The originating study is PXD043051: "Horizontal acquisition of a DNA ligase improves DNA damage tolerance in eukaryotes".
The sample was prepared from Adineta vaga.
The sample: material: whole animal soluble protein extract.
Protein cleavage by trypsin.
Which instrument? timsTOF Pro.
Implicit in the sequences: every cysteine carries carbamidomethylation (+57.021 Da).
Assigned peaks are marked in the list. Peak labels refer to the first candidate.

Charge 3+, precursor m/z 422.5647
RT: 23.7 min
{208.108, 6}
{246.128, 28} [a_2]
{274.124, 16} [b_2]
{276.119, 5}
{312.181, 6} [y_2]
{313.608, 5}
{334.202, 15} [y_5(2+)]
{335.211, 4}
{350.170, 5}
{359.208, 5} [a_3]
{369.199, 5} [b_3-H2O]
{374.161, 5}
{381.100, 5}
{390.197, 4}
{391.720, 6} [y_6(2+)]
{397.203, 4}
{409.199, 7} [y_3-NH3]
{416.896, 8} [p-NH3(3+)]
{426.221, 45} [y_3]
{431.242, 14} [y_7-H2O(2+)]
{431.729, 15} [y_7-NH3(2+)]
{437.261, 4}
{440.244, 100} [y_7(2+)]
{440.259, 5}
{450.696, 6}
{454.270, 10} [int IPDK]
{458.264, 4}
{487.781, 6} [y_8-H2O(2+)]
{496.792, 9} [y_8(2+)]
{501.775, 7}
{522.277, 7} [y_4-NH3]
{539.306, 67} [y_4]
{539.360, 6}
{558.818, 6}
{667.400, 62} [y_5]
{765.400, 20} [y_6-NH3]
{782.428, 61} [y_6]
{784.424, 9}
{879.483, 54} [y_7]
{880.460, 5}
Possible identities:
1. CLIPDKLNHR - 99%
Mods: only the fixed ones
Precursor error: +1.0 ppm
Intensity explained: 86%
Neutral mass: 1264.672 Da